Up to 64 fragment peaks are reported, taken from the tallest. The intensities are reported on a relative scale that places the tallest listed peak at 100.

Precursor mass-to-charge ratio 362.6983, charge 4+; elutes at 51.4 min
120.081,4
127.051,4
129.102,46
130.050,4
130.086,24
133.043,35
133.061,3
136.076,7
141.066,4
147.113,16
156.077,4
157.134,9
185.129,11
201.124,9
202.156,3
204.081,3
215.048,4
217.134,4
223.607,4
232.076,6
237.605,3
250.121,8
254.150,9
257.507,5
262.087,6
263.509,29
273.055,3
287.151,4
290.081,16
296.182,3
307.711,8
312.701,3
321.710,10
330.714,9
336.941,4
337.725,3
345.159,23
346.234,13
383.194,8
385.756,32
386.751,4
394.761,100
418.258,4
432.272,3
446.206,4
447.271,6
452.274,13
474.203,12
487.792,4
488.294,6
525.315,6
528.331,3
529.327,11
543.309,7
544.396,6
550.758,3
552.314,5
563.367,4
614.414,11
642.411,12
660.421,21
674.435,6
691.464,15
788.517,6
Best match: LAC(+57.02)EADPFRKLK (high)
Modifications: carbamidomethylation on C3; Calculated mass: 1446.7653 Da; Mass error: -0.8 ppm; Backbone bonds with an ion: 8 of 11; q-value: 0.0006
Fragment annotation:
- 120.08: imm(F)
- 129.10: y1-H2O
- 130.09: y1-NH3
- 133.04: imm(C(cam))
- 147.11: y1
- 157.13: a2
- 185.13: b2
- 204.08: int. AC(+57.02)-CO
- 232.08: int. AC(+57.02)
- 262.09: int. C(+57.02)E-CO
- 263.51: y6+++
- 290.08: int. C(+57.02)E
- 337.73: y5-NH3++
- 345.16: b3
- 346.23: y5++
- 394.76: y6++
- 432.27: int. FRK
- 446.21: a4
- 452.27: y7++
- 474.20: b4
- 487.79: y8++
- 529.33: int. PFRK
- 543.31: y9-H2O++
- 544.40: y4
- 552.31: y9++
- 642.41: int. PFRKL
- 674.44: y5-NH3
- 691.46: y5
- 788.52: y6

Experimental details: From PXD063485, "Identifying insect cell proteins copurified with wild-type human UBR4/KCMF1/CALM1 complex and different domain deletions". Sample species: Trichoplusia ni. Complexes overexpressed in High Five cells, purified by HisTrap and size-exclusion chromatography; in-solution urea denaturation, DTT/IAA, digestion with trypsin, LysC or AspN (semi-specific N-terminal search); Orbitrap Exploris 480. Sample details: strain: High Five cells; material: purified recombinant human UBR4/KCMF1/CALM1 complex with copurified insect proteins; extract: HisTrap affinity and size-exclusion purification. The protease used was Asp-N. Instrument: Orbitrap Exploris 480 (fragmentation by HCD).